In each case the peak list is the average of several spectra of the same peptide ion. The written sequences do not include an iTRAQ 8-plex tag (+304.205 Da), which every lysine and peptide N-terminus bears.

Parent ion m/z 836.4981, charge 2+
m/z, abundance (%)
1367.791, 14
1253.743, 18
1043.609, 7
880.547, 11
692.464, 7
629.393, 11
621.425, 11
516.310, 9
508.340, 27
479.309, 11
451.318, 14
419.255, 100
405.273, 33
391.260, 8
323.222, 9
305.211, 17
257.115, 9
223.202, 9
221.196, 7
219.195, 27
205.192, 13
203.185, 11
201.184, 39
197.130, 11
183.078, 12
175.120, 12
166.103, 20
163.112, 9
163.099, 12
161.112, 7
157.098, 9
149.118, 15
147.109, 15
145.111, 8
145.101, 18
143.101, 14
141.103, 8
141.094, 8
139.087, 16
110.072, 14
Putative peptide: NPLYSTAIGK
Estimated confidence: 0.99
Alternative assignments: none in contention
Monoisotopic mass: 1670.9817 Da
Cleavages seen: 8 of 9
Source protein: HTH-type transcriptional regulator KdgR (kdgR, P76268)
Residues the ladder does not order: S5-T6
Explained peaks: 305.211 (intact tag) | 391.260 (a1) | 419.255 (b1) | 451.318 (y1) | 508.340 (y2) | 516.310 (b2) | 621.425 (y3) | 629.393 (b3) | 692.464 (y4) | 880.547 (y6) | 1043.609 (y7) | 1253.743 (y9)

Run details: The sample was taken from Escherichia coli. Fragmentation by HCD.